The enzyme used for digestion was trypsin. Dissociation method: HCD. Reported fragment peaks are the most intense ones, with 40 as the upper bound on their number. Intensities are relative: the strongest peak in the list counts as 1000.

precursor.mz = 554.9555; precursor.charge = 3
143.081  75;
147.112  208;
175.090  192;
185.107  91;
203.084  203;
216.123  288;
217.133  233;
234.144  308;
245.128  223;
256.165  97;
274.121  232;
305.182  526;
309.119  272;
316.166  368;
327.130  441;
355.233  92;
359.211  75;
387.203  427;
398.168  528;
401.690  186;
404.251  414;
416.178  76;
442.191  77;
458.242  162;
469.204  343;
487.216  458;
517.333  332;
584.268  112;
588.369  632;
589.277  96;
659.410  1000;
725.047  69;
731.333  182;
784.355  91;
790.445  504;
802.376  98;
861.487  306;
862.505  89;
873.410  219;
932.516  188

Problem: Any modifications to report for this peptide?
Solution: No, none to report.

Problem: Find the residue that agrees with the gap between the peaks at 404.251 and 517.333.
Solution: That is a gap of 113.082, so it matches leucine or isoleucine (L/I) (residue mass 113.084).

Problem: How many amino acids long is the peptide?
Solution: The peptide is 17 residues long.

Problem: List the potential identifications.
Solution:
- ESQAAPFAAMAALVASK (99%)

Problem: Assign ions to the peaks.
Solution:
* 143.081 = int AA
* 147.112 = y1
* 175.090 = int AM-CO
* 203.084 = int AM
* 217.133 = int PF-CO
* 234.144 = y2
* 245.128 = int PF
* 256.165 = int AAL
* 274.121 = int AAM
* 305.182 = y3
* 316.166 = int APF
* 327.130 = b3-H2O
* 355.233 = int AALV
* 387.203 = int AAPF
* 398.168 = b4-H2O
* 404.251 = y4
* 416.178 = b4
* 469.204 = b5-H2O
* 487.216 = b5
* 517.333 = y5
* 584.268 = b6
* 588.369 = y6
* 589.277 = int PFAAMA
* 659.410 = y7
* 731.333 = b7
* 784.355 = b8-H2O
* 790.445 = y8
* 802.376 = b8
* 861.487 = y9
* 873.410 = b9
* 932.516 = y10